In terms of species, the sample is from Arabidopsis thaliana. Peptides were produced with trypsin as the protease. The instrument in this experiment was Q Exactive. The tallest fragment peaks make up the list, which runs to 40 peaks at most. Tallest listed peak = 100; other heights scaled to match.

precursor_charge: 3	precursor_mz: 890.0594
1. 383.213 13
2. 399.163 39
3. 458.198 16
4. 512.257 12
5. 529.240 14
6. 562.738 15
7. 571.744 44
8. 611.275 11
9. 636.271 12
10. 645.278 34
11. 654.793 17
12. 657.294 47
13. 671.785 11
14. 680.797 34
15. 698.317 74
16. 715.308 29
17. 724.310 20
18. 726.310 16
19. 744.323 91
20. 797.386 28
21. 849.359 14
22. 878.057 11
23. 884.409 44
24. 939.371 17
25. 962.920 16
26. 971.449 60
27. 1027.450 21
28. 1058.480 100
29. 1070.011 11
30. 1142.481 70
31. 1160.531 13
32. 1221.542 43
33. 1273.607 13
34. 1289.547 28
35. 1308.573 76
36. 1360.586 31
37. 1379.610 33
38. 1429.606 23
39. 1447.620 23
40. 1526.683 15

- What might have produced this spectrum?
  - RDADAQSPWDFASYSSSVGEEHAR: firm

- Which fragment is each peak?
  383.21 (y3), 399.16 (int PWD), 458.20 (b4), 512.26 (y4), 562.74 (b10-H2O(2+)), 571.74 (b10(2+)), 611.28 (y11(2+)), 636.27 (b11-H2O(2+)), 645.28 (b11(2+)), 654.79 (y12(2+)), 657.29 (b6), 671.79 (b12-H2O(2+)), 680.80 (b12(2+)), 698.32 (y6), 715.31 (b13-H2O(2+)), 724.31 (b13(2+)), 726.31 (b7-H2O), 744.32 (b7), 797.39 (y7), 849.36 (b15(2+)), 884.41 (y8), 962.92 (y17(2+)), 971.45 (y9), 1027.45 (b9), 1058.48 (y10), 1142.48 (b10), 1221.54 (y11), 1289.55 (b11), 1308.57 (y12), 1360.59 (b12), 1379.61 (y13), 1429.61 (b13-H2O), 1447.62 (b13), 1526.68 (y14)

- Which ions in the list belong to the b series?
  b4, b6, b7, b9, b10, b11, b12, b13 and b15.

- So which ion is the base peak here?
  m/z 1058.480 = y10; the last 10 residues (SSSVGEEHAR), charge 1+.